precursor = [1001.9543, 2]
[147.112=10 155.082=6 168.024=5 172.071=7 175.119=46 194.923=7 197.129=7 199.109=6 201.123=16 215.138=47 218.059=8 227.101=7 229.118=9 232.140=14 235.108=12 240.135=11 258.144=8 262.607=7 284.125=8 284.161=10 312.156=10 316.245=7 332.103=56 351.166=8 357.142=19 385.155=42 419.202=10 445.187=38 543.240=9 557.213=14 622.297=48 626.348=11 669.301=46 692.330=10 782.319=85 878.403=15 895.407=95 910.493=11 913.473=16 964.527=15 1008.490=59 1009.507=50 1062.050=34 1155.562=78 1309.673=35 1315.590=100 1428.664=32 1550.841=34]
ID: ELC[Carbamidomethyl]GNLC[Carbamidomethyl]FLLC[Carbamidomethyl]GFNER via the M+1 peak, probability 0.90
Modifications: carbamidomethylation on C3, carbamidomethylation on C7 and carbamidomethylation on C11; Chemical formula: C85H132N24O26S3; Share of listed intensity explained: 64%; Taxon: Homo sapiens
Fragment assignments:
- int. GN, 172.071
- y1, 175.119
- a2, 215.138
- int. C[Carbamidomethyl]G, 218.059
- int. C[Carbamidomethyl]GN, 332.103
- b3-H2O, 385.155
- int. LC[Carbamidomethyl]GN, 445.187
- y5, 622.297
- b6-H2O, 669.301
- y6, 782.319
- y7, 895.407
- y8, 1008.490
- y9, 1155.562
- y10, 1315.590
- y11, 1428.664

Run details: Derived from Homo sapiens. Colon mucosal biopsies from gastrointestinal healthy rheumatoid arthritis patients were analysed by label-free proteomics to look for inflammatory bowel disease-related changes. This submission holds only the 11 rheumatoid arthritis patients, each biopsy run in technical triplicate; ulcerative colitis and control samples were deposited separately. The sample: material: colon mucosa biopsy; clinical group: rheumatoid arthritis, gastrointestinal healthy; method: label-free LC-MS/MS, Q Exactive Plus, positive DDA. Cleavage enzyme: trypsin. Spectra were acquired by HCD fragmentation.